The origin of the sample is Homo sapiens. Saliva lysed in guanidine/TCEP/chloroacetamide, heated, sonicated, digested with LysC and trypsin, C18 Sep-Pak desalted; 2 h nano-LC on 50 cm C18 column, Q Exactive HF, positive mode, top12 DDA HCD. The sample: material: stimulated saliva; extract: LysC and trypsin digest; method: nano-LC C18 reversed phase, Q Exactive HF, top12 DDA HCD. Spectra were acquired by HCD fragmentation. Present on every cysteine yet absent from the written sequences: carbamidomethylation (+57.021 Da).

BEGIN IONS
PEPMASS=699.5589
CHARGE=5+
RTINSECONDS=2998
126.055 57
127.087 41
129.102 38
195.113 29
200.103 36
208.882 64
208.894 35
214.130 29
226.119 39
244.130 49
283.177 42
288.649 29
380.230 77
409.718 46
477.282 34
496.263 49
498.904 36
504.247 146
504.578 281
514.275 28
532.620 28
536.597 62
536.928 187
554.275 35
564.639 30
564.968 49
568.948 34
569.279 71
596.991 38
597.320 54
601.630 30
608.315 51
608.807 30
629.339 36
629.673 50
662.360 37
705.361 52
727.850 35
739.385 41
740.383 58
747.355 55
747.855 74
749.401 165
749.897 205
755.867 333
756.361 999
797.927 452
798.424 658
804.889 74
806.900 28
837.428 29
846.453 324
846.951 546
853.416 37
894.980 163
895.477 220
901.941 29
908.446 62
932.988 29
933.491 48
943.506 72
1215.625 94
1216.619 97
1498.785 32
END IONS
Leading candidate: GRPQGPPQQGGHQ(deam)QGPPPPPPGKPQGPPPQGGRPQ - speculative; GRPQGPPQQGGHQQ(deam)GPPPPPPGKPQGPPPQGGRPQ - speculative; GRPQGPPQQ(deam)GGHQQGPPPPPPGKPQGPPPQGGRPQ - speculative; GRPQGPPQ(deam)QGGHQQGPPPPPPGKPQGPPPQGGRPQ - speculative
These differ only in where the modification sits.
Precursor neutral mass: 3492.758 Da
Ions assigned (top candidate):
244.130 → y_2
514.275 → y_5
739.385 → y_7
933.491 → y_9
1215.625 → y_12
608.315 → y_12^2+
749.401 → y_15^2+
797.927 → y_16^2+
846.453 → y_17^2+
564.639 → y_17^3+
894.980 → y_18^2+
596.991 → y_18^3+
943.506 → y_19^2+
629.339 → y_19^3+
214.130 → b_2
496.263 → b_5
409.718 → b_8^2+
727.850 → b_14^2+
756.361 → b_15^2+
504.578 → b_15^3+
804.889 → b_16^2+
536.928 → b_16^3+
853.416 → b_17^2+
569.279 → b_17^3+
901.941 → b_18^2+
601.630 → b_18^3+
226.119 → y_2-18
288.649 → b_6-17^2+
747.355 → b_15-18^2+
747.855 → b_15-17^2+
195.113 → int. PP
283.177 → int. PGK
380.230 → int. PPGK
477.282 → int. PPPGK
564.968 → y_17^3+ M+1
597.320 → y_18^3+ M+1
629.673 → y_19^3+ M+1
749.897 → y_15^2+ M+1
798.424 → y_16^2+ M+1
846.951 → y_17^2+ M+1
895.477 → y_18^2+ M+1
1216.619 → y_12 M+1